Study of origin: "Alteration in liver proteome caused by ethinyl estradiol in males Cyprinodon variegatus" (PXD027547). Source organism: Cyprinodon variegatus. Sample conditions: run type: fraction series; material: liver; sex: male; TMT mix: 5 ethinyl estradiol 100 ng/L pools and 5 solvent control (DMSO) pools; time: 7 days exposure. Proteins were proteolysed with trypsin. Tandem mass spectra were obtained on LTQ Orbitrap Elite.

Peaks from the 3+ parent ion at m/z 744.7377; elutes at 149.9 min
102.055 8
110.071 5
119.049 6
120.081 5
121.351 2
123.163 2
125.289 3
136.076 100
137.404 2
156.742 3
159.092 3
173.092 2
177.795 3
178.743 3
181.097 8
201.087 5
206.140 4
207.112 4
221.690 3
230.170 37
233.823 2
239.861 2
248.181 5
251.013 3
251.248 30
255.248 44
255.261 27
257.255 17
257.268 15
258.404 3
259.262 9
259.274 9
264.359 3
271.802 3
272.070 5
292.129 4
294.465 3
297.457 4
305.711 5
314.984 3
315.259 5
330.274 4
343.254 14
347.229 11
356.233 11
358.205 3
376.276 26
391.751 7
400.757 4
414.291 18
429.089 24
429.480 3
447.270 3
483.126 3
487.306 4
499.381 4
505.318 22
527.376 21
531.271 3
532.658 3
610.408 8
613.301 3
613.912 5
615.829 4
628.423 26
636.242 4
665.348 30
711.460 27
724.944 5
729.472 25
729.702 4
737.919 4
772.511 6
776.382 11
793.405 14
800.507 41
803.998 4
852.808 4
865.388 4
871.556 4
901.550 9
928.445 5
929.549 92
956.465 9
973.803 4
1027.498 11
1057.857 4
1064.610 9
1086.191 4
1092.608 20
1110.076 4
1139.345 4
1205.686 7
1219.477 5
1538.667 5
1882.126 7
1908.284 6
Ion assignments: imm(E) = 102.06, imm(Y) = 136.08, internal-TA = 173.09, internal-AE = 201.09, tag ion = 230.17, internal-YQ = 292.13, a_1 = 315.26, b_1 = 343.25, y_1 = 376.28, b_2 = 414.29, y_2-H2O = 487.31, a_3 = 499.38, y_2 = 505.32, b_3 = 527.38, b_4-H2O = 610.41, b_4 = 628.42, y_3 = 665.35, b_5-H2O = 711.46, b_5 = 729.47, a_6 = 772.51, y_4-NH3 = 776.38, y_4 = 793.41, b_6 = 800.51, a_7 = 901.55, b_7 = 929.55, y_5 = 956.47, y_6 = 1027.50, b_8 = 1092.61, b_9 = 1205.69
Top candidate: [+229.1629]-LALTTAEYLAYQC[+57.0215]EK[+229.1629] - firm
Modifications: a TMT 6/10/11-plex tag on the N-terminus, carbamidomethylation on C13 and a TMT 6/10/11-plex tag on K15; Error: -0.0 ppm; Matched intensity: 59%; Backbone bonds with an ion: 14 of 14; Observed mass: 2231.191 Da; Order taken from the database: none